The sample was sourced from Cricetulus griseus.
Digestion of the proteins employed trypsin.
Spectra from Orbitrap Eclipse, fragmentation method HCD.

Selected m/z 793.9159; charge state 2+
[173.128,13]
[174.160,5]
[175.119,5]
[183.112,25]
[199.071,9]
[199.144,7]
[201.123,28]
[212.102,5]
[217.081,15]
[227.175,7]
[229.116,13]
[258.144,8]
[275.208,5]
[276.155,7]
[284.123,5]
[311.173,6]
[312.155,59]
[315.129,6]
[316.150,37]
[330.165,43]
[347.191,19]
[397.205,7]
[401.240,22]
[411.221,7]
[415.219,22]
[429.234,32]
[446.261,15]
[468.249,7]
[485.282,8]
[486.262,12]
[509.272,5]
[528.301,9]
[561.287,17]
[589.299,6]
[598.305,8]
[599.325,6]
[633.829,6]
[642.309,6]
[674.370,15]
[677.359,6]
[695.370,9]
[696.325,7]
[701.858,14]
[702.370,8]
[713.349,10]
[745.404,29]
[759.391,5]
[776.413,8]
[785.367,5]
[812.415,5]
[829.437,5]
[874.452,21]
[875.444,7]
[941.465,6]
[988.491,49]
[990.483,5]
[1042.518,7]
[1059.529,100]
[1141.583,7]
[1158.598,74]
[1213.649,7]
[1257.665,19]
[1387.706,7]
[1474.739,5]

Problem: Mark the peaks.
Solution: a2 173.128, b2-18 183.112, internal SE-18 199.071, internal VV 199.144, b2 201.123, internal SE 217.081, internal EV 229.116, y2-18 258.144, y2 276.155, b3-18 312.155, internal ANE 315.129, internal SEV 316.150, b3 330.165, y3 347.191, a4 401.240, b4-18 411.221, internal SEVV 415.219, b4 429.234, y4 446.261, b5 528.301, y5 561.287, y6 674.370, b7-18 695.370, y7 745.404, y8 874.452, y9 988.491, y10 1059.529, y11 1158.598, y12 1257.665

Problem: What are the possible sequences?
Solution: ISEVVANEALDVAEK
Probability correct: 0.99

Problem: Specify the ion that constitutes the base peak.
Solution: It is y10 at m/z 1059.529: the last 10 residues (ANEALDVAEK), charge 1+.